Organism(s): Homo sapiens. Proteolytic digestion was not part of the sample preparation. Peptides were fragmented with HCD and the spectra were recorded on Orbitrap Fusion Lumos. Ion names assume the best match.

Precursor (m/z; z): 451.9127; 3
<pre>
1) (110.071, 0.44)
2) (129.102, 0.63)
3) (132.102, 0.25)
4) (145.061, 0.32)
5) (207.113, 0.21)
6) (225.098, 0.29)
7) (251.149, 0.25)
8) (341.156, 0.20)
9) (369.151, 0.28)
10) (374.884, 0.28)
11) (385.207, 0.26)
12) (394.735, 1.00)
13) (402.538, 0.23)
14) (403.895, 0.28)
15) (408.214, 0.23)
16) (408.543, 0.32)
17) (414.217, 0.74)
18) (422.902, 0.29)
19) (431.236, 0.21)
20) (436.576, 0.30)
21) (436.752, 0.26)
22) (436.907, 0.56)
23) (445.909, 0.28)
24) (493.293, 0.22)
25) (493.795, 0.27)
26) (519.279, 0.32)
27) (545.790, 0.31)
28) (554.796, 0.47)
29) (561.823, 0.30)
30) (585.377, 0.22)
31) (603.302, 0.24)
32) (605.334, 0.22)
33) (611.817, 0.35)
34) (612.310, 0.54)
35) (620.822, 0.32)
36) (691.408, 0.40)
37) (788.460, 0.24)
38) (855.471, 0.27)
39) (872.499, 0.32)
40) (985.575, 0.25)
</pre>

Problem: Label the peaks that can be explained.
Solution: {"y1+": 132.10, "y8+": 872.50, "y8++": 436.75, "y9+": 985.58, "y9++": 493.29, "y10++": 561.82, "y10+++": 374.88, "y11++": 605.33, "y11+++": 403.90, "y12+++": 422.90, "b2+": 145.06, "b4+": 369.15, "b10++": 519.28, "b11++": 554.80, "b12++": 611.82, "y8-NH3+": 855.47, "b11-H2O++": 545.79, "b12-NH3++": 603.30, "a4+": 341.16, "parent-H2O+++": 445.91, "imm(H)": 110.07}

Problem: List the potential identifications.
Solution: SGSHLAAREKANL [99%]